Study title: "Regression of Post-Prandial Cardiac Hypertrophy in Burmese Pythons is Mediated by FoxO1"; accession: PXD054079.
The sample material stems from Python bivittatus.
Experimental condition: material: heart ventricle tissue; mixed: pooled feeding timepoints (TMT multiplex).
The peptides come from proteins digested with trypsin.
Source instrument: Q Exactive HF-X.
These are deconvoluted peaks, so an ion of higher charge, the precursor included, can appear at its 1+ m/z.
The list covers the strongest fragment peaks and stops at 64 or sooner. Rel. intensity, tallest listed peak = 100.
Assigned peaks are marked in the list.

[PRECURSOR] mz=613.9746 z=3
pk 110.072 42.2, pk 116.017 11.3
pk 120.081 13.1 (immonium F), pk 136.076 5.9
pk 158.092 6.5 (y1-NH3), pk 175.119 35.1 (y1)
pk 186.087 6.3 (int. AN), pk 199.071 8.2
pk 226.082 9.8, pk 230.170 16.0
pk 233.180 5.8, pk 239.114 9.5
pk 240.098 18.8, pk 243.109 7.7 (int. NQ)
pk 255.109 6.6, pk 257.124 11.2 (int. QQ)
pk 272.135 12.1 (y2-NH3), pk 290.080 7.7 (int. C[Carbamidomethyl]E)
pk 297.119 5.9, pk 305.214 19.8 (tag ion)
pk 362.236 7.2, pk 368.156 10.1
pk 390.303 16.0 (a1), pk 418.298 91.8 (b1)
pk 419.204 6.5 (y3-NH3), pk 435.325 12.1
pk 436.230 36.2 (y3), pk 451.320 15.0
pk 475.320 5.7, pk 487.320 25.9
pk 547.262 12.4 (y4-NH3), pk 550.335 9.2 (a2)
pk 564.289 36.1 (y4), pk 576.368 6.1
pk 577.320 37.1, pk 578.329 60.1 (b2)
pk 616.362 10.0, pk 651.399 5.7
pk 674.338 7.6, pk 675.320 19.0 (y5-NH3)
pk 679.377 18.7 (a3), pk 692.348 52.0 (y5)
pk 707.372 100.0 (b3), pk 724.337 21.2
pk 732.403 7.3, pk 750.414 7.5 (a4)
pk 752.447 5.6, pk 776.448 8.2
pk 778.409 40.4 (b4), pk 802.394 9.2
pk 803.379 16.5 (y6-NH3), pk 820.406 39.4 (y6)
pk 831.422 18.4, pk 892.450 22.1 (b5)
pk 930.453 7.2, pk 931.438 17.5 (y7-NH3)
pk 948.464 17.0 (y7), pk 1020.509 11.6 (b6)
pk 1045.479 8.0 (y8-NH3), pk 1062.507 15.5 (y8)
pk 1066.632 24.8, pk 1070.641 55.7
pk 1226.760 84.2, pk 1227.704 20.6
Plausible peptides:
1. [TMTpro]-LC[Carbamidomethyl]EANQQQQFNR (confidence 99%)
PTMs: a TMTpro tag on the N-terminus and carbamidomethylation on C2
Molecular formula: C70[13C]7H123N23[15N]2O25S
Calculated monoisotopic mass: 1838.9018 Da
Error: +0.1 ppm
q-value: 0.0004
Protein: Spectrin alpha chain, non-erythrocytic 1 (SPTAN1, A0A9F2WB58)
Protein positions: 686-697
Order taken from the database: F10-N11